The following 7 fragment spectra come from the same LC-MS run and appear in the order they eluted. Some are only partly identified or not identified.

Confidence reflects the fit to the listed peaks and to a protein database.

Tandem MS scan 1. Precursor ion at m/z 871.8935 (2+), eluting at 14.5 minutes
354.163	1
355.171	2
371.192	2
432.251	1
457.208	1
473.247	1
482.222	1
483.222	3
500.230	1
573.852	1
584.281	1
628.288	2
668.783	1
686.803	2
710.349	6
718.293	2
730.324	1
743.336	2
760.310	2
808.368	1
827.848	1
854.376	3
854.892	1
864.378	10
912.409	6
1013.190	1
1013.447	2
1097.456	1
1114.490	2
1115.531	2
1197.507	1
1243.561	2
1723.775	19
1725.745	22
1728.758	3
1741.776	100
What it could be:
1. QQ[+0.9840]IEETTSDYDREK (50%)
2. Q[+0.9840]QIEETTSDYDREK (40%)
These differ only in where the modification sits.
Annotation for the first candidate: 710.349 = y5; 912.409 = y7; 1114.490 = y9; 1243.561 = y10; 1013.447 = y8; 743.336 = y12(2+); 686.803 = y11(2+); 371.192 = b3; 500.230 = b4; 432.251 = y3; 1097.456 = y9-NH3; 730.324 = b6; 354.163 = b3-NH3; 482.222 = b4-H2O

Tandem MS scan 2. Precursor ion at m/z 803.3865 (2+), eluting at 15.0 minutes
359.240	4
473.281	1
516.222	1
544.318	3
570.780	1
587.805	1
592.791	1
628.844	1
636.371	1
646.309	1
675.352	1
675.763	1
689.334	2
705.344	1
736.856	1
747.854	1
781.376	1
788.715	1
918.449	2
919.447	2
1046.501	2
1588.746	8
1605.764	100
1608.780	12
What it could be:
1. TNTDKQN[+0.9840]QMANAIR (45%)
2. TNTDKQNQ[+0.9840]MANAIR (40%)
3. another sequence or form (15%)
These differ only in where the modification sits.
Annotation for the first candidate: 1605.764 = prec; 359.240 = y3; 544.318 = y5; 1046.501 = y9; 918.449 = y8; 587.805 = y10(2+); 473.281 = y4; 675.352 = y6

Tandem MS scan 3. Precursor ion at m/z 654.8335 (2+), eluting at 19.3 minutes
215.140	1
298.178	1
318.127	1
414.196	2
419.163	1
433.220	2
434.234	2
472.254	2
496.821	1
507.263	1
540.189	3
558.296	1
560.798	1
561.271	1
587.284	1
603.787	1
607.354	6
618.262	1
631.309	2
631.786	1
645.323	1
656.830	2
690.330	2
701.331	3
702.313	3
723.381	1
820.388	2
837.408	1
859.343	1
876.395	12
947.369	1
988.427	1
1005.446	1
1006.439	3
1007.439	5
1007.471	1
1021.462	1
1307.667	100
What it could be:
1. SRVEN[+0.9840]DVGYLR (65%)
2. another sequence or form (35%)
Annotation: 607.354 = y5; 702.313 = b6; 820.388 = y7-NH3; 434.234 = y3-NH3; 472.254 = b4; 587.284 = b5; 1021.462 = b9; 837.408 = y7

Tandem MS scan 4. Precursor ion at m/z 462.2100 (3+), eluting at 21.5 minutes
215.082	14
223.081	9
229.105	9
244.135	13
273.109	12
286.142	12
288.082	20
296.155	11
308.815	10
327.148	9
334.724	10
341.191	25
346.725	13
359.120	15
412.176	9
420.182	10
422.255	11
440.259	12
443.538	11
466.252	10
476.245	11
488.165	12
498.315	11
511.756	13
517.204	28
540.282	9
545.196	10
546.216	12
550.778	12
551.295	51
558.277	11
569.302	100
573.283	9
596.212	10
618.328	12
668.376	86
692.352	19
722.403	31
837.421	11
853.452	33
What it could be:
1. GDN[+0.9840]GDAWVEVHGK (85%)
2. another sequence or form (15%)
Mass error: +1.9 ppm; Explained intensity: 45%; Cleavages seen: 5 of 12
Annotation: 569.302 = y5; 668.376 = y6; 551.295 = y5-H2O; 341.191 = y3; 288.082 = b3; 359.120 = N[+0.9840]GDA internal; 511.756 = y9-H2O(2+); 440.259 = y4; 837.421 = y7-NH3

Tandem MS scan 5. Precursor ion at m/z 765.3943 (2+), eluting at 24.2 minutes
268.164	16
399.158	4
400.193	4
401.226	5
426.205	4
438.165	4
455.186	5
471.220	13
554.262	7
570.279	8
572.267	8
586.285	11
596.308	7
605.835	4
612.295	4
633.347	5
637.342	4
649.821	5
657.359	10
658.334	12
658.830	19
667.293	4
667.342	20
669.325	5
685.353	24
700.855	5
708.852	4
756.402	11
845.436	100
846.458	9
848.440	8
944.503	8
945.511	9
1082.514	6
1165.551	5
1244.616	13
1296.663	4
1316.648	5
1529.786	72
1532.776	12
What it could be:
1. LTAN[+0.9840]GQVPDANTLSK (95%)
Mass error: +0.5 ppm; Explained intensity: 73%; Cleavages seen: 8 of 14
Annotation: 845.436 = y8; 1529.786 = prec; 685.353 = b7; 667.342 = b7-H2O; 658.830 = y13(2+) isotope; 268.164 = b3-H2O; 1244.616 = y12; 658.334 = y13(2+); 586.285 = b6; 756.402 = prec-H2O(2+); 657.359 = a7; 945.511 = y9 isotope; 944.503 = y9; 1082.514 = b11; 649.821 = y13-NH3(2+); 1165.551 = b12-H2O; 633.347 = y6; 708.852 = y14(2+); 1296.663 = b13

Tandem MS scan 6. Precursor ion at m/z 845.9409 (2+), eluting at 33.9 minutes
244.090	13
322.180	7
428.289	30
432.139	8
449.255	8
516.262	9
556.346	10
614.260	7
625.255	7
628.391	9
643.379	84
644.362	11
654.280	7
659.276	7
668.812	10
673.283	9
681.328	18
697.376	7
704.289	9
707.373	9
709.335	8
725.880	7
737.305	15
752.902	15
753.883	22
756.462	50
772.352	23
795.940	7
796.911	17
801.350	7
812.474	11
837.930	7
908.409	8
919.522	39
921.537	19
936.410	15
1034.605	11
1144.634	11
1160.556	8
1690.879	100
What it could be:
1. VSGGN[+0.9840]DQLYLSQPLAK (70%)
2. VSGGNDQ[+0.9840]LYLSQPLAK (15%)
3. another sequence or form (15%)
These differ only in where the modification sits.
Annotation for the first candidate: 1690.879 = prec; 643.379 = y6; 756.462 = y7; 919.522 = y8; 428.289 = y4; 772.352 = b8; 556.346 = y5; 659.276 = b7

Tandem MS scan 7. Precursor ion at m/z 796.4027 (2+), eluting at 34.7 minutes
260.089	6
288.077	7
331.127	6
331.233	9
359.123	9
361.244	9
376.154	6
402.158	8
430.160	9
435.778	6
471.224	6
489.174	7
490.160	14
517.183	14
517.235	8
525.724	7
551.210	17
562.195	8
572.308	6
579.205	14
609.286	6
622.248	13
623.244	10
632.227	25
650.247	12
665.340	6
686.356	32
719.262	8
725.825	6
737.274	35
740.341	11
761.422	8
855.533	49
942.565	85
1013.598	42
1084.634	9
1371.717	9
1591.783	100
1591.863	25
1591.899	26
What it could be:
1. GYN[+0.9840]GDAASPTNVLLAK (85%)
2. another sequence or form (15%)
Mass error: +1.2 ppm; Explained intensity: 55%; Cleavages seen: 6 of 15
Annotation: 942.565 = y9; 855.533 = y8; 1013.598 = y10; 737.274 = b8; 686.356 = y14(2+); 632.227 = b7-H2O; 551.210 = a6; 490.160 = b5-H2O; 579.205 = b6; 622.248 = a7; 650.247 = b7; 1084.634 = y11; 331.233 = y3; 1371.717 = y14; 359.123 = N[+0.9840]GDA internal; 719.262 = b8-H2O

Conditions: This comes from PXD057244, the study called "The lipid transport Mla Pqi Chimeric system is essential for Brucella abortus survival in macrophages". The specimen is from Brucella abortus. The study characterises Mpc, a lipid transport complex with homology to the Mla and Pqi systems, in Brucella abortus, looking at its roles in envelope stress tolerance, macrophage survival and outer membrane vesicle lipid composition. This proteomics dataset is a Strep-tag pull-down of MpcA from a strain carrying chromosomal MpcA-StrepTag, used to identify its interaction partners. Cells lysed with DDM buffer and sonicated; avidin blocking; MpcA-StrepTag affinity purification on MagStrep XT beads; FASP tryptic digestion; LC-MS/MS on a timsTOF Pro. Experimental condition: material: cell lysate; extract: Strep-tag affinity pull-down of MpcA (MagStrep XT beads). Digestion was done with trypsin. Acquisition instrument: timsTOF Pro.